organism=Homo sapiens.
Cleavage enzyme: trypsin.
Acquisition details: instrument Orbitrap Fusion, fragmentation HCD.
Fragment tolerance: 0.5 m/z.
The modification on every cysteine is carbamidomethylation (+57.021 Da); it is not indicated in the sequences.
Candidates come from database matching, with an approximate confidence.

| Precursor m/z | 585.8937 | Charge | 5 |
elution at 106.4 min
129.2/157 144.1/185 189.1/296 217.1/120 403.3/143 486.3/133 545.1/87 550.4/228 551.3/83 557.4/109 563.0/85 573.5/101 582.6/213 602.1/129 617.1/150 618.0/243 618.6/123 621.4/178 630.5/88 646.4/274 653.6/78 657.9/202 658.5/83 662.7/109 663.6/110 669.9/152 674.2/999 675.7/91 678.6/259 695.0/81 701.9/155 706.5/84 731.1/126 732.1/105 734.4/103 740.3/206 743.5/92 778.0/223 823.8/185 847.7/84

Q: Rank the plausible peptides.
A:
1) DTQLHLDDAIRGQDDLKEQLAM[+15.9949]VER (confidence 0.99)

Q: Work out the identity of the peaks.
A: 189.1 -> a2; 217.1 -> b2; 403.3 -> y3; 550.4 -> y4; 551.3 -> y4 iso1; 582.6 -> precursor-H2O^5; 617.1 -> y10++; 621.4 -> y5; 674.2 -> y11++; 734.4 -> y6; 847.7 -> b15++

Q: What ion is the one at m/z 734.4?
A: The ion y6 gives the peak at m/z 734.4; it corresponds to the last 6 residues (LAMVER), charge 1+.